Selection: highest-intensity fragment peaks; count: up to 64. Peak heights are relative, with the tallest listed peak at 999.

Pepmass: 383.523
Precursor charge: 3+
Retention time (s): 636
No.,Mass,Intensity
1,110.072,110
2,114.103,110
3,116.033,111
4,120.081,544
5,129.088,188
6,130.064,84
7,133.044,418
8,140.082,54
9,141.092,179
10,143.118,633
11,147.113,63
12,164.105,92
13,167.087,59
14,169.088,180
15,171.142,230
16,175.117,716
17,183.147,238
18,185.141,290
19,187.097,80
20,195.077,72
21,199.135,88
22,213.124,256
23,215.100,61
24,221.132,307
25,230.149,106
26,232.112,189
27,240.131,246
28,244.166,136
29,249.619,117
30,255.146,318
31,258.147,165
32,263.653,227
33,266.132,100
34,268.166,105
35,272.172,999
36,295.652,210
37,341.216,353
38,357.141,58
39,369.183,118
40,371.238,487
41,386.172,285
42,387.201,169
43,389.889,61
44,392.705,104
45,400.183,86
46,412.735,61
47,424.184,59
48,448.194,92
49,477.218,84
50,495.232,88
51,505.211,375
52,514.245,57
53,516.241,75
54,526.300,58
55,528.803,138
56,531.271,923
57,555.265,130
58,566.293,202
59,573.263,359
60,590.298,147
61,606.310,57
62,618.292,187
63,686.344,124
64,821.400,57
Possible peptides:
- M(+15.99)K(+57.02)DGLC(+57.02)VPR [40%]
- (+57.02)-M(+15.99)KDGLC(+57.02)VPR [25%]
- M(+15.99)KD(+57.02)GLC(+57.02)VPR [10%]
Precursor neutral mass: 1147.547 Da
Peaks accounted for (best match):
175.117 → y1
272.172 → y2
371.238 → y3
531.271 → y4
448.194 → b3
505.211 → b4
618.292 → b5
255.146 → y2-NH3
514.245 → y4-NH3
590.298 → a5
133.044 → imm C(cam)

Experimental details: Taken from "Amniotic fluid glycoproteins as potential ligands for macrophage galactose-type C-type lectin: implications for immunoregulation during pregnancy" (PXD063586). The biological source of the sample is Homo sapiens. Experimental condition: material: amniotic fluid. The proteins underwent trypsin digestion. The instrument used was Orbitrap Exploris 480.